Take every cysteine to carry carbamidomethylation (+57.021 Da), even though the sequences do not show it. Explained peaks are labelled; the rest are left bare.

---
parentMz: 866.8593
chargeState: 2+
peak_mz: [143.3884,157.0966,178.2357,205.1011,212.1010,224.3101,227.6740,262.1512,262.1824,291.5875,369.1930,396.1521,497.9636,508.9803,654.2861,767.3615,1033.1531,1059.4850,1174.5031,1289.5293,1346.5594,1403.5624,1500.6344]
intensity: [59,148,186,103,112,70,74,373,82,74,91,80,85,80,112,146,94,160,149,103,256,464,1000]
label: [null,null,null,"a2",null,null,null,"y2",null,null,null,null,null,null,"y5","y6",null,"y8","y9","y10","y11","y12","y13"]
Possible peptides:
#1 TMPGGN[Deamidated]DYELYNDSR (99%)
Elemental formula: C72H105N19O29S; Mass error: -0.3 ppm; Matched intensity: 70%; Bond coverage: 9 of 14; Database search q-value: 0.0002; Protein: Phosphomannomutase (LOC113508098, A0A7E5X131); Location: 213-227; Organism: Trichoplusia ni; Observed mass: 1731.704 Da; Order taken from the database: T1-M2, Y8-E9, Y11-D13, S14-R15

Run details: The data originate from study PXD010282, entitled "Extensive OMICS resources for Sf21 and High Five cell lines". Organisms in this study: Spodoptera frugiperda and Trichoplusia ni. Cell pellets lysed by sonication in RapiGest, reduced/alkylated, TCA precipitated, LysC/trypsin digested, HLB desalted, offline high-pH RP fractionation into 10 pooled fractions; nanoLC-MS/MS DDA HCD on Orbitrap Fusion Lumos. Recorded for this sample: strain: High Five; material: cells; extract: tryptic peptides, high pH reversed-phase prefractionated; method: MaxQuant Andromeda peak list, HCD FTMS. Peptides were produced with trypsin as the protease. Peaks come from MaxQuant's processed lists, in which most multiply charged fragments are given as 1+.